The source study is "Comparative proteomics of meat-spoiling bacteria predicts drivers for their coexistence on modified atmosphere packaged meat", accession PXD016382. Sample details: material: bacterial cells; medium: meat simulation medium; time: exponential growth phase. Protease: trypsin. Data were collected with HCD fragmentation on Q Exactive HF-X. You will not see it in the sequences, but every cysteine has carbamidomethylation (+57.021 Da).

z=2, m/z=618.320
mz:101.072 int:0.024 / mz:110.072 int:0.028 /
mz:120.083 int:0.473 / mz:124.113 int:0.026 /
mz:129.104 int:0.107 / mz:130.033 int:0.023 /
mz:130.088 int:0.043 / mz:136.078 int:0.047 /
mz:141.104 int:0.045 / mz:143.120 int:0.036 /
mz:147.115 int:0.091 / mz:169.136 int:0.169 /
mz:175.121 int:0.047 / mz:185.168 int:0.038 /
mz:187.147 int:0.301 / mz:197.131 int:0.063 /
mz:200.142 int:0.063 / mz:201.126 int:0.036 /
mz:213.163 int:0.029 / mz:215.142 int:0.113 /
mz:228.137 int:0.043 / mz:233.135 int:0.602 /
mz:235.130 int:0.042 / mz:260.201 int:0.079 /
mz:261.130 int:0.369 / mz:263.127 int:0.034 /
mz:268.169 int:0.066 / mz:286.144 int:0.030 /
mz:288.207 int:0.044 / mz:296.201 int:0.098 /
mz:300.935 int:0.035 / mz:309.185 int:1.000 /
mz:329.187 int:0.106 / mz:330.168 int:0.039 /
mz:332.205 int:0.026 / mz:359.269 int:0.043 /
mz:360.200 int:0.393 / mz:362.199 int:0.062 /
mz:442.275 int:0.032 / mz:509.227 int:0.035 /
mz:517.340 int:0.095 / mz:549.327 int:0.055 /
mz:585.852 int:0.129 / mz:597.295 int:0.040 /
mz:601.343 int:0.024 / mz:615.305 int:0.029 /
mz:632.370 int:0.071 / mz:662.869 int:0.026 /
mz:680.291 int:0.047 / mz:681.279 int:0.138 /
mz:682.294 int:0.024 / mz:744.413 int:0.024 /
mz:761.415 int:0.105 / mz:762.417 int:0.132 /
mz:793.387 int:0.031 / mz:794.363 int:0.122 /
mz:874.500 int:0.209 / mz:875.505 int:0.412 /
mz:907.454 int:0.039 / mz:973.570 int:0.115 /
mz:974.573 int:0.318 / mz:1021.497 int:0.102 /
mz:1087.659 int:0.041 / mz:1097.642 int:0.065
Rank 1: TLNLIGN(deam)CMAK
Posterior probability: 98%
Alternatives: none found
Modifications: deamidation on N7
Explained intensity: 19%
Backbone bonds with an ion: 6 of 10
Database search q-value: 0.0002
Protein's organism: Brochothrix thermosphacta
Neutral mass: 1234.625 Da
Fragment ions:
147.12 y1
509.23 y4
681.28 y6
794.36 y7
907.45 y8
1021.50 y9
215.14 b2
329.19 b3
442.28 b4
129.10 y1-H2O
130.09 y1-NH3
200.14 y2-H2O
201.13 y2-NH3
197.13 b2-H2O
187.15 a2